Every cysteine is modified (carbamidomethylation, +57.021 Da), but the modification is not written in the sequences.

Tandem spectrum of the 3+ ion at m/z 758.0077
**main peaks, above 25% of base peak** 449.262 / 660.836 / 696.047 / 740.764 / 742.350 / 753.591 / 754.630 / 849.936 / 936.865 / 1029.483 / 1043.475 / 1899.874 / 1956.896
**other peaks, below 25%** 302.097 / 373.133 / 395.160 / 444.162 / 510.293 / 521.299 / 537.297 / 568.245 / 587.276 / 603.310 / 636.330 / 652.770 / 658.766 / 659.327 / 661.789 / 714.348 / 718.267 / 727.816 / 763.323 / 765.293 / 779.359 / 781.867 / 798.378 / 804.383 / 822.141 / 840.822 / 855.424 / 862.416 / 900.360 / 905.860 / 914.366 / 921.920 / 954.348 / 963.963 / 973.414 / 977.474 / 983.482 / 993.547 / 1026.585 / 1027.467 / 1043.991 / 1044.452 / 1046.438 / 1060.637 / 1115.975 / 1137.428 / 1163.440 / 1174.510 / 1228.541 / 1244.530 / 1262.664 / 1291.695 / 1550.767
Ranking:
  ADEGGSVYHLTDEDFDQFVK (prob. 0.75)
Observed mass: 2271.001 Da
Peak identities: 302.097 -> int(DEG) | 373.133 -> b4 | 521.299 -> y4 | 636.330 -> y5 | 921.920 -> y15^2 | 1027.467 -> y8 | 1029.483 -> b10 | 1043.475 -> y18^2 | 1899.874 -> y16 | 1956.896 -> y17

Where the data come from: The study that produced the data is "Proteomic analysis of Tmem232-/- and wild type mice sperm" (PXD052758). This sample is of Mus musculus origin. Sample conditions: material: sperm from caudal epididymis; time: 8 weeks old; multiplexed genotypes: Tmem232 knockout and wild type. Protease: trypsin. MS instrument: timsTOF Pro. Charge deconvolution was applied to those fragments whose charge was readable.